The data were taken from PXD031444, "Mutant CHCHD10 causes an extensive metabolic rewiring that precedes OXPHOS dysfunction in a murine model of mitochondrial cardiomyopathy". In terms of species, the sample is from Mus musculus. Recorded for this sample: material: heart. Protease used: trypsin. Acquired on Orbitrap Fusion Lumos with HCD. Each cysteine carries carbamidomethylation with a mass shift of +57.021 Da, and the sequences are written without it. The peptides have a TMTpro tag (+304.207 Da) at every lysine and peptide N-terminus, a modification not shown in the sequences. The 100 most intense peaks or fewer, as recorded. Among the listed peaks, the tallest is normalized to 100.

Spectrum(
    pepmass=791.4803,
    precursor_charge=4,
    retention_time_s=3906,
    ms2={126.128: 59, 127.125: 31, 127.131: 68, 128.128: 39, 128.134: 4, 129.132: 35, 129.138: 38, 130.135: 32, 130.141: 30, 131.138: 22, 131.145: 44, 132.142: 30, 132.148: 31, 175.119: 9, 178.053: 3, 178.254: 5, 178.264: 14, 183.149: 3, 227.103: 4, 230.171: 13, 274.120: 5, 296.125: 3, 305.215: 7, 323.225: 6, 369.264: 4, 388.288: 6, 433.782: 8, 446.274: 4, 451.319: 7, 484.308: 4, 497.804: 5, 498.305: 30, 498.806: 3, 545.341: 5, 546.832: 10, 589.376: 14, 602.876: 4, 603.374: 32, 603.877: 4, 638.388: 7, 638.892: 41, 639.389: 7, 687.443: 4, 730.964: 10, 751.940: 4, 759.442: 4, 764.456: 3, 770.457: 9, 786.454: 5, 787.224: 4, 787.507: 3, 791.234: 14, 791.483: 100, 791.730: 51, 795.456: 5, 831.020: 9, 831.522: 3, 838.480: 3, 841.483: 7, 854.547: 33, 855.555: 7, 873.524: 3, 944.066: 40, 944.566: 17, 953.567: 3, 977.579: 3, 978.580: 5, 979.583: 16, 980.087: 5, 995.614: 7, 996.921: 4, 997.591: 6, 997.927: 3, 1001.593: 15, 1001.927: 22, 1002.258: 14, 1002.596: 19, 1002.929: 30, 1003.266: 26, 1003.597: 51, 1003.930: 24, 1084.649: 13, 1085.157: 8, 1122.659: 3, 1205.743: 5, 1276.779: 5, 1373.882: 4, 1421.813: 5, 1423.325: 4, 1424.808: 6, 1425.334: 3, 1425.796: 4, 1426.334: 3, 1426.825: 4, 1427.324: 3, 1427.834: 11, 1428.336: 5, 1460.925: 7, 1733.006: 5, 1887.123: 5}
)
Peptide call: KQ(+0.98)EPIAPESISSKPVIVTGLR, 99%
Modified residues: deamidation on Q2; Formula: C124[13C]21H247N29[15N]6O41; Error: +2.4 ppm; Explained intensity: 71%; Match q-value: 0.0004; From protein: Titin (Ttn, A2ASS6); Order not fixed by the main ion series: P7-E8, S12-K13, P14-I16, T18-L20
Marked peaks:
precursor++++ 791.483
reporter 127.131
reporter 126.128
precursor++++ M+1 791.730
reporter 131.145
b6++ 638.892
y15++ 944.066
reporter 128.128
reporter 129.138
reporter 129.132
y8 854.547
reporter 130.135
b5++ 603.374
reporter 127.125
reporter 132.148
b3++ 498.305
reporter 132.142
reporter 130.141
reporter 131.138
y15++ M+1 944.566
y16++ 979.583
y18++ 1084.649
y11++ 730.964
b4++ 546.832
y1 175.119
b13+++ 770.457
y13++ 831.020
y18++ M+1 1085.157
b2++ 433.782
b3 995.614
y8 M+1 855.555
y11 1460.925
b6++ M+1 639.389
tag ion 305.215
y15 1887.123
b6 1276.779
y16++ M+1 980.087
y5 545.341
b9-H2O++ 786.454
b9++ 795.456
b5 1205.743
b3-NH3 978.580
b8++ 751.940
y10 1373.882
reporter 128.134
y4 446.274
b5++ M+1 603.877
y10++ 687.443
precursor-NH3++++ 787.224
int. EP 227.103
b1++ 369.264
b16+++ 873.524
b3++ M+1 498.806
y13++ M+1 831.522
y12++ 787.507